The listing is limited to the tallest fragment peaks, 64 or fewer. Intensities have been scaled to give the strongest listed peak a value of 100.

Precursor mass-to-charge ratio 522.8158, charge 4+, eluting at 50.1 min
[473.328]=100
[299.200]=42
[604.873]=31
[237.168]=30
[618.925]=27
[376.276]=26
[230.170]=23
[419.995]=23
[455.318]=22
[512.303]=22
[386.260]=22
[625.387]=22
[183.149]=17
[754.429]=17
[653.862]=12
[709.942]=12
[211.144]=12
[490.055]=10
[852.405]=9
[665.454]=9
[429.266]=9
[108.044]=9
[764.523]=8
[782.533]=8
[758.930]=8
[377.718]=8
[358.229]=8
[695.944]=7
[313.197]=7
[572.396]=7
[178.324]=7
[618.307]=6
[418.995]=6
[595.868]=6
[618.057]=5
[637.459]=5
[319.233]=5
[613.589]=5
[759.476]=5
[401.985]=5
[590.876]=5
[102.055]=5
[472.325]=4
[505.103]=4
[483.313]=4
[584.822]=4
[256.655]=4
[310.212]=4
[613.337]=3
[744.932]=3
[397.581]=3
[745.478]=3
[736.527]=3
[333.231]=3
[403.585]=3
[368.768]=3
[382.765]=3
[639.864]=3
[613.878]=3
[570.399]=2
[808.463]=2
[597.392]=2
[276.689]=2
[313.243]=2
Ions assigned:
ion	m/z
y1 +K[+229.1629]	376.276
y2 +P	473.328
y2++	237.168
y3 +V	572.396
y5 +PI	782.533
y6++ +K[+229.1629]	570.399
y7++ +P	618.925
b1 +[+229.1629]-Q	358.229
b2 +A	429.266
b5 +T[+79.9663]LE	852.405
b7++ +PK[+229.1629]	653.862
b9++ +PI	758.930
b10++ +V	808.463
y2-H2O	455.318
b3-H3PO4	512.303
b4-H3PO4	625.387
b5-H3PO4	754.429
b7-H3PO4++	604.873
b9-H3PO4++	709.942
b10-H3PO4++	759.476
internal-PI-CO	183.149
internal-PI	211.144
internal-PIV	310.212
internal-PK[+229.1629]PI	665.454
internal-PK[+229.1629]PIV	764.523
immonium E	102.055
tag ion	230.170
Call: [+229.1629]-QAT[+79.9663]LEPK[+229.1629]PIVPK[+229.1629]
Estimated probability: 0.99
PTMs: a TMT 6/10/11-plex tag on the N-terminus, phosphorylation on T3, a TMT 6/10/11-plex tag on K7 and a TMT 6/10/11-plex tag on K12
Formula: C85[13C]12H166N18[15N]3O26P
Calculated monoisotopic mass: 2087.2364 Da
Mass error: -1.1 ppm
Backbone bonds with an ion: 8 of 11
Precursor neutral mass: 2087.234 Da
Order taken from the database: T3-E5, P8-I9

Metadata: organism=Mus musculus. Conditions of this sample: strain: C57BL/6J; material: quadriceps muscle; extract: TiO2 phosphopeptide enrichment (acetyl-lysine flow-through); sex: male; mixed groups: young, aged, aged + Corylin, pooled reference. The digesting enzyme was trypsin. Instrument of acquisition: Orbitrap Fusion Lumos.